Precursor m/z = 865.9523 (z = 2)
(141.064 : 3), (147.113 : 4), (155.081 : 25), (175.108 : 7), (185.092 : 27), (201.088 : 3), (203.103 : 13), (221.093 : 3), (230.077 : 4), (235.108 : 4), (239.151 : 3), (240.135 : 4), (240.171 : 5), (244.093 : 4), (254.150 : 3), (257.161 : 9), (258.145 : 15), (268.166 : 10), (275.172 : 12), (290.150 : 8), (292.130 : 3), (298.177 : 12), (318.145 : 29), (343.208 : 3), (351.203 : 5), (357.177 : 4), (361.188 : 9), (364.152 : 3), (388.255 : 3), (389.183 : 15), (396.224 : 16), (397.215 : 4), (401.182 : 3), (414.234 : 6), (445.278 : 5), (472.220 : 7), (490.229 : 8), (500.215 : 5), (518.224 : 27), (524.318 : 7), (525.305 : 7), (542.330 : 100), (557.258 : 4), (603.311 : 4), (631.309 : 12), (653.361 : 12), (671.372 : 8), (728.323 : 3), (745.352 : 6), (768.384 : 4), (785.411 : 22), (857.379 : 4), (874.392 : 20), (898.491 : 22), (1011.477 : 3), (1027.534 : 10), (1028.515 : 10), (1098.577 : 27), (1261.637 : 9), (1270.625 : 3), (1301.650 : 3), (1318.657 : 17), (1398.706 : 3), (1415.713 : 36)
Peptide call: TTLPGYAEINEPGIQK 0.99
Modifications: none | Elemental formula: C77H123N19O26 | Monoisotopic mass: 1729.8887 Da | Mass error: +0.8 ppm | Share of listed intensity explained: 79% | Cleavages seen: 14 of 15 | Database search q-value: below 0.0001 | Measured neutral mass: 1729.890 Da
Ions assigned:
m/z 147.113: y1
m/z 275.172: y2
m/z 388.255: y3
m/z 445.278: y4
m/z 542.330: y5
m/z 671.372: y6
m/z 785.411: y7
m/z 898.491: y8
m/z 1027.534: y9
m/z 1098.577: y10
m/z 1261.637: y11
m/z 1318.657: y12
m/z 1415.713: y13
m/z 203.103: b2
m/z 257.161: y2-H2O
m/z 258.145: y2-NH3
m/z 525.305: y5-NH3
m/z 653.361: y6-H2O
m/z 768.384: y7-NH3
m/z 1301.650: y12-NH3
m/z 185.092: b2-H2O
m/z 298.177: b3-H2O
m/z 175.108: a2
m/z 155.081: PG internal
m/z 201.088: AE internal
m/z 221.093: GY internal
m/z 235.108: YA internal
m/z 244.093: NE internal
m/z 268.166: LPG internal
m/z 292.130: GYA internal
m/z 318.145: PGY internal
m/z 357.177: EIN internal
m/z 364.152: YAE internal
m/z 389.183: PGYA internal
m/z 396.224: PGIQ internal
m/z 518.224: PGYAE internal
m/z 631.309: PGYAEI internal

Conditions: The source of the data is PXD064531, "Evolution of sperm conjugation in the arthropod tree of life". Digested with trypsin. Instrument = Orbitrap Fusion Lumos.